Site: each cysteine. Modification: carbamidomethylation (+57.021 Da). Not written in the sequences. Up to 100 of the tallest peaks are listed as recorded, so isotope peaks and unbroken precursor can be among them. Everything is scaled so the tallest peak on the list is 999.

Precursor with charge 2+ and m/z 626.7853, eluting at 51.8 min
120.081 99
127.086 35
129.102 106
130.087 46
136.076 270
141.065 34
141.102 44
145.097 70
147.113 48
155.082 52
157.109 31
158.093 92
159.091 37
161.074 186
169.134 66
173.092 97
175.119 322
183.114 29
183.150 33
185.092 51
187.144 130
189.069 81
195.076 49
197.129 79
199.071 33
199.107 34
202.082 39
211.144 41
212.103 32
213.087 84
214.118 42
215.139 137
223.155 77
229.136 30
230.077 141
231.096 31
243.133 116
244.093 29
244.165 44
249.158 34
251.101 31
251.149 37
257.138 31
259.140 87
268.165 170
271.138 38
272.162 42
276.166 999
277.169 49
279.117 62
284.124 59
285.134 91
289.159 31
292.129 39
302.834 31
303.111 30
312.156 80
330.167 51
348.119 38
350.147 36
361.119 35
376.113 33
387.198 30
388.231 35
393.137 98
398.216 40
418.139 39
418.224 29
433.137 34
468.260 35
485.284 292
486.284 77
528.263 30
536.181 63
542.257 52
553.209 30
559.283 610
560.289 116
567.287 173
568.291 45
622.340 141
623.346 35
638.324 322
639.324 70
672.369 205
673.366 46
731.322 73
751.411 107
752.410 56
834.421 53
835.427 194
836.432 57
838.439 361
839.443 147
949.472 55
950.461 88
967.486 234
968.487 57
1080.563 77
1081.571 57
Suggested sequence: GMNDYLPADTR
Confidence: 99%
Calculated monoisotopic mass: 1251.5554 Da
Error: +0.5 ppm
Intensity explained: 41%
Backbone bonds with an ion: 7 of 10
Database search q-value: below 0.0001
Species: Proteus mirabilis
Neutral mass: 1251.556 Da
Annotated peaks: imm Y at 136.076, y1-H2O at 157.109, y1-NH3 at 158.093, a2 at 161.074, y1 at 175.119, b2 at 189.069, y2-NH3 at 259.140, y5-H2O++ at 271.138, y2 at 276.166, y2 isotope at 277.169, internal-PAD at 284.124, b3 at 303.111, internal-MND at 361.119, internal-NDY at 393.137, b4 at 418.139, y7++ at 418.224, y5-NH3 at 542.257, y5 at 559.283, y5 isotope at 560.289, y6 at 672.369, y6 isotope at 673.366, y7 at 835.427, y7 isotope at 836.432, y8 at 950.461
Probably mixed in: ETIFHIEGDPDHPVNR/3 at m/z 625.97, with b2 at 231.096, y3 at 388.231, y4 at 485.284, y5 at 622.340, y7 at 834.421

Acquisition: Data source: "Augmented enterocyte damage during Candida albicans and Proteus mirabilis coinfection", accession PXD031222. The study's record names Candida albicans and Proteus mirabilis HI4320. Sample conditions: strain: HI4320; medium: KBM cell culture medium; treatment: none (unconditioned medium); time: 5 h. The digesting enzyme was trypsin. Instrument = Q Exactive HF.